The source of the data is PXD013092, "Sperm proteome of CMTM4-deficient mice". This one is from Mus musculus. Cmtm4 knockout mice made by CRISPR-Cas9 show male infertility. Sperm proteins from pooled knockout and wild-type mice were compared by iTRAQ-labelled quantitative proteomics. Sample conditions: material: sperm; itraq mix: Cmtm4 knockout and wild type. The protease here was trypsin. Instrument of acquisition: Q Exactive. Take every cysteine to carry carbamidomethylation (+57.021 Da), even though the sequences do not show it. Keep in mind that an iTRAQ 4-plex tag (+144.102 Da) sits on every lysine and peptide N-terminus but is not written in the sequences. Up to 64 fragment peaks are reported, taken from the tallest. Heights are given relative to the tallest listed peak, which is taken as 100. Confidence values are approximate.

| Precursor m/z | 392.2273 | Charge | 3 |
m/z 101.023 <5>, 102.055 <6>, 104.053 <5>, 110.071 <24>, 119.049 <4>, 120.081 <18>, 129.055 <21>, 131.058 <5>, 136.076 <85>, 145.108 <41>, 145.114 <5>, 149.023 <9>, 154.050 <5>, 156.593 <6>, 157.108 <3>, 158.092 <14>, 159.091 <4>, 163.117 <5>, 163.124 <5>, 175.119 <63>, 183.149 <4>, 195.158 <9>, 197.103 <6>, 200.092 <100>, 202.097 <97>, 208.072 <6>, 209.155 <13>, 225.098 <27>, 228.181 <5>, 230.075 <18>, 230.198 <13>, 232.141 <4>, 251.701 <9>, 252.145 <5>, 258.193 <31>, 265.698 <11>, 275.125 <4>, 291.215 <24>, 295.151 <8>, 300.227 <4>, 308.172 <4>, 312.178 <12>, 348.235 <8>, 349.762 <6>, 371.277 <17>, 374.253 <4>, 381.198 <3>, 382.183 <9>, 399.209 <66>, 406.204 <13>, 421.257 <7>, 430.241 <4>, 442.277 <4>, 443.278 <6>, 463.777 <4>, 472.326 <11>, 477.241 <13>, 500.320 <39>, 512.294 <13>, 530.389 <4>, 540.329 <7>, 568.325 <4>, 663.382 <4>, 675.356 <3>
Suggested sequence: ILEYISHR (confidence 99%)
Mods: only the fixed ones; Elemental formula: C51[13C]3H87N14[15N]O14; Matched intensity: 51%; Bond coverage: 7 of 7; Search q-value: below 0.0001; Source protein: Endoribonuclease LACTB2 (Lactb2, Q99KR3); Position in protein: 210-217; Protein's organism: Mus musculus; Precursor neutral mass: 1173.660 Da; Order taken from the database: none
Identified fragments: {"102.055": "Imm-E", "110.071": "Imm-H", "136.076": "Imm-Y", "145.108": "tag ion", "156.593": "y2^2+", "157.108": "y1-18", "158.092": "y1-17", "175.119": "y1", "197.103": "int SH-28", "225.098": "int SH", "230.198": "a1", "258.193": "b1", "295.151": "y2-17", "312.178": "y2", "371.277": "b2", "381.198": "y3-18", "382.183": "y3-17", "399.209": "y3", "472.326": "a3", "500.320": "b3", "512.294": "y4", "663.382": "b4", "675.356": "y5"}